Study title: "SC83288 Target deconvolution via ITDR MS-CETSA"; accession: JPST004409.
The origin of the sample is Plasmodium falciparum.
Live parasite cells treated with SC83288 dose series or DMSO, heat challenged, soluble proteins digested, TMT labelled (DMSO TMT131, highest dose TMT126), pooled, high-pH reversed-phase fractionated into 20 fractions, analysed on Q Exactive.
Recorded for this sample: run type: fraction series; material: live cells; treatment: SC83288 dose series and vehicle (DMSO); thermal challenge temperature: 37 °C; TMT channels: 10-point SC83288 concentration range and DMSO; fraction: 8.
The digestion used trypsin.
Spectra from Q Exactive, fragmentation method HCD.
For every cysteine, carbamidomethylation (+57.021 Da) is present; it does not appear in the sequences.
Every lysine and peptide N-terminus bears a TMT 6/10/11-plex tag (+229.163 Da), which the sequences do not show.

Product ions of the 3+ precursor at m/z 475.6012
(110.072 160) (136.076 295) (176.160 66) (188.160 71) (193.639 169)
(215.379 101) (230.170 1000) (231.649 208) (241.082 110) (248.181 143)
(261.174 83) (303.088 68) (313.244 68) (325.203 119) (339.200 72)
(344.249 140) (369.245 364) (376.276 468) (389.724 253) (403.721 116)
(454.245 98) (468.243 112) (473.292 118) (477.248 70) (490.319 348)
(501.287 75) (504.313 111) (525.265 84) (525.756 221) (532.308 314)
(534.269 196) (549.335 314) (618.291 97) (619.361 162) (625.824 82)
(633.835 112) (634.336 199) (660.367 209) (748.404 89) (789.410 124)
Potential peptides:
1. RYQEENK [very strong]
Elemental formula: C56[13C]8H103N15[15N]2O19
Explained intensity: 55%
Bond coverage: 6 of 6
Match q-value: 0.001
Source protein: AAA family ATPase, putative (PF3D7_1412700, Q8ILW7)
Position in protein: 549-555
Species: Plasmodium falciparum
Neutral mass: 1423.782 Da
Peak assignments:
(110.072 160) [?] (136.076 295) [immonium Y] (176.160 66) [?] (188.160 71) [?] (193.639 169) [b1^2]
(215.379 101) [?] (230.170 1000) [cleaved tag] (231.649 208) [?] (241.082 110) [?] (248.181 143) [?]
(261.174 83) [?] (303.088 68) [?] (313.244 68) [?] (325.203 119) [?] (339.200 72) [b3^2]
(344.249 140) [?] (369.245 364) [?] (376.276 468) [y1] (389.724 253) [?] (403.721 116) [b4^2]
(454.245 98) [?] (468.243 112) [b5^2] (473.292 118) [y2-17] (477.248 70) [?] (490.319 348) [y2]
(501.287 75) [?] (504.313 111) [?] (525.265 84) [b6^2] (525.756 221) [?] (532.308 314) [b2-17]
(534.269 196) [?] (549.335 314) [b2] (618.291 97) [?] (619.361 162) [y3] (625.824 82) [?]
(633.835 112) [?] (634.336 199) [?] (660.367 209) [b3-17] (748.404 89) [y4] (789.410 124) [b4-17]